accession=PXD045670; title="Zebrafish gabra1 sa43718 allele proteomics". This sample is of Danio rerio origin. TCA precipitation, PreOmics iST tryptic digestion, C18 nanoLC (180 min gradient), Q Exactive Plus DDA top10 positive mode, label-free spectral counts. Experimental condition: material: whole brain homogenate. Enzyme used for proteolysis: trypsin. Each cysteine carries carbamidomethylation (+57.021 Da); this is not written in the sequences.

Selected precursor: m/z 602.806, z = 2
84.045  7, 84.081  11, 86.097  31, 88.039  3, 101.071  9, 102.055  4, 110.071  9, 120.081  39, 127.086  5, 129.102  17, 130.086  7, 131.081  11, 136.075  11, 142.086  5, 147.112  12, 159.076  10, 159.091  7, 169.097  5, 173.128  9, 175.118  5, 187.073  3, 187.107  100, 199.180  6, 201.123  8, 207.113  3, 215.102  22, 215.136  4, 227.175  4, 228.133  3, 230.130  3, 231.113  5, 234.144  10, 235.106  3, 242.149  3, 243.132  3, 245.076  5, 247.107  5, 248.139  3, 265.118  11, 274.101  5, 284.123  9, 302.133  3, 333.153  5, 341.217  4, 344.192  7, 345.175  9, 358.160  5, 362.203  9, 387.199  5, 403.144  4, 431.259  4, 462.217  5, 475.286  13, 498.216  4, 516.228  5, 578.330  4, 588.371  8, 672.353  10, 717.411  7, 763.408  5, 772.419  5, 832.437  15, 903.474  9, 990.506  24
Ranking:
1. DVSADELLQSK	0.99
Modifications: none; Elemental formula: C50H85N13O21; Matched intensity: 67%; Protein's organism: Danio rerio; Observed mass: 1203.597 Da; Order not fixed by the main ion series: D1-V2
Marked peaks: imm. E-H2O = 84.045, imm. K-NH3 = 84.081, imm. L/I = 86.097, a1+ = 88.039, imm. Q = 101.071, imm. E = 102.055, y1-H2O+ = 129.102, y1-NH3+ = 130.086, SA-CO internal = 131.081, y1+ = 147.112, SA internal = 159.076, a2+ = 187.107, LL-CO internal = 199.180, b2+ = 215.102, EL-CO internal = 215.136, LL internal = 227.175, y2+ = 234.144, LQ internal = 242.149, EL internal = 243.132, DE internal = 245.076, SAD internal = 274.101, b3-H2O+ = 284.123, b3+ = 302.133, y3-H2O+ = 344.192, y3-NH3+ = 345.175, DEL internal = 358.160, y3+ = 362.203, SADE internal = 403.144, y4+ = 475.286, y5+ = 588.371, y6+ = 717.411, y7+ = 832.437, y8+ = 903.474, y9+ = 990.506